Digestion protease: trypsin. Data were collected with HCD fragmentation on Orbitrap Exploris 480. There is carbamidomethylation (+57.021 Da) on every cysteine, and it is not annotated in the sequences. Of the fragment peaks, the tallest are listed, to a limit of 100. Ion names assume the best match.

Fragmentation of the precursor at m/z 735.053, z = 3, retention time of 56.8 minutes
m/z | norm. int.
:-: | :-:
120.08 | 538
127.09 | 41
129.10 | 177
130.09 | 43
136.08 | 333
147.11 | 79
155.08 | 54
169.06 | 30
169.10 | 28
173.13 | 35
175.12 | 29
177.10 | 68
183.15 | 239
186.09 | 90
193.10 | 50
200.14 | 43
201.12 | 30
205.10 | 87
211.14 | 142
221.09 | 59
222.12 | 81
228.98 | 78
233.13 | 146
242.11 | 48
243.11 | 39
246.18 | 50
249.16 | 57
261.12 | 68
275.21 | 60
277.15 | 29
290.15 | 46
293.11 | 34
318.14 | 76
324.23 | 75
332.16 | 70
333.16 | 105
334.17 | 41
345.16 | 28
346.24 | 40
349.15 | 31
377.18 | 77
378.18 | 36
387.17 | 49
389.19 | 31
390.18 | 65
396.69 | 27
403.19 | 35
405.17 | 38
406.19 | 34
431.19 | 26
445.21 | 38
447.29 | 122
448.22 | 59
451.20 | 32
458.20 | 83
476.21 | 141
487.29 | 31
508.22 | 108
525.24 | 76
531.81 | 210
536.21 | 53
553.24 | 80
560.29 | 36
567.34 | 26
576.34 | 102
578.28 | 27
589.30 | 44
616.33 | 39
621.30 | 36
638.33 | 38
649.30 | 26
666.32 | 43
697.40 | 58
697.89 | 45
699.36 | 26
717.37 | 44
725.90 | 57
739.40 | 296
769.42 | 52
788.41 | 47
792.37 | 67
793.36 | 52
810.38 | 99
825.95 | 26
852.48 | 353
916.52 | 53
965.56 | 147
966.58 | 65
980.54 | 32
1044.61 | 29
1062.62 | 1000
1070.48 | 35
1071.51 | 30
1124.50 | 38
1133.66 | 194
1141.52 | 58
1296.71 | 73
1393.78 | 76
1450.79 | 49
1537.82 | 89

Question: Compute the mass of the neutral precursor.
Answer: Mass (neutral) 2202.137 Da, computed as (m/z − 1.00728) × 3.

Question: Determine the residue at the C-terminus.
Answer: Lysine (K).

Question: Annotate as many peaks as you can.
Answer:
120.08,immonium F
127.09,int. GP-CO
129.10,y1-H2O
130.09,y1-NH3
136.08,immonium Y
147.11,y1
155.08,int. GP
169.10,int. AP
173.13,int. IS-CO
177.10,a2
183.15,int. PI-CO
186.09,int. GQ
193.10,int. GY-CO
200.14,int. AK
201.12,int. IS
205.10,b2
211.14,int. PI
221.09,int. GY
233.13,int. PY-CO
242.11,int. SGP
243.11,int. GQG
249.16,int. YI-CO
261.12,int. PY
275.21,y2
277.15,int. YI
293.11,int. YE
318.14,int. GPY
324.23,int. PIL
332.16,int. PYA
333.16,b3
346.24,y3
349.15,int. QGY
390.18,b4
405.17,int. SGPY
447.29,y4
487.29,int. PILY
525.24,a5
531.81,y9²⁺
536.21,b5-NH3
553.24,b5
567.34,y10²⁺
576.34,y5
616.33,int. PILYE
638.33,a6
649.30,b6-NH3
666.32,b6
717.37,y13-NH3²⁺
725.90,y13²⁺
739.40,y6
769.42,y14²⁺
792.37,b8-H2O
793.36,b8-NH3
810.38,b8
825.95,y15²⁺
852.48,y7
965.56,y8
1044.61,y9-H2O
1062.62,y9
1070.48,b10
1124.50,b11-NH3
1133.66,y10
1141.52,b11
1296.71,y11
1393.78,y12
1450.79,y13
1537.82,y14

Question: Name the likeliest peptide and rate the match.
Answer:
1. FGQGYISGPYAPILYETAKK	0.99